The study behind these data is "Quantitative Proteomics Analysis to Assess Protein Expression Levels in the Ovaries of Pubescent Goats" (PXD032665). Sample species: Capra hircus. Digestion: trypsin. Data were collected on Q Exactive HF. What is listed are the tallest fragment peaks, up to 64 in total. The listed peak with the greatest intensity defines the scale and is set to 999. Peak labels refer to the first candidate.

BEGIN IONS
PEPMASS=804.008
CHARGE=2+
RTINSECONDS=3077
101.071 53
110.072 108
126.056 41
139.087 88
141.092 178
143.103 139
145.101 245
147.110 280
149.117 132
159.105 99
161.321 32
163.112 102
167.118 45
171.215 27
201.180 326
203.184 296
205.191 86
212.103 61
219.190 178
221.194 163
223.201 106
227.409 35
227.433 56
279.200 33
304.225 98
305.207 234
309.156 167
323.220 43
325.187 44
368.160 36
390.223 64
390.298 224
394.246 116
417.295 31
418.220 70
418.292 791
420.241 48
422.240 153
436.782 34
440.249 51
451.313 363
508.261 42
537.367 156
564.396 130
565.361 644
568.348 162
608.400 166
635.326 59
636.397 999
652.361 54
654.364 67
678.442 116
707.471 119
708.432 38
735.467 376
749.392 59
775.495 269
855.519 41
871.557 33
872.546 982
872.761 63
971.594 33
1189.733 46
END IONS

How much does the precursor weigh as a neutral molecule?
1606.001 Da, found by subtracting 1.00728 from the m/z and multiplying the difference by 2.

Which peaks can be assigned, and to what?
451.313 -> y1 | 564.396 -> y2 | 678.442 -> y3 | 775.495 -> y4 | 872.546 -> y5 | 436.782 -> y5(2+) | 1189.733 -> y8 | 418.292 -> b1 | 565.361 -> b2 | 636.397 -> b3 | 735.467 -> b4 | 855.519 -> y5-17 | 390.298 -> a1 | 537.367 -> a2 | 608.400 -> a3 | 707.471 -> a4 | 212.103 -> int. PN | 309.156 -> int. PPN | 325.187 -> int. PNL | 422.240 -> int. PPNL

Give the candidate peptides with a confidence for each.
[+304.2054]-LFAVPPNLK[+304.2054]
Chance of being right: 0.99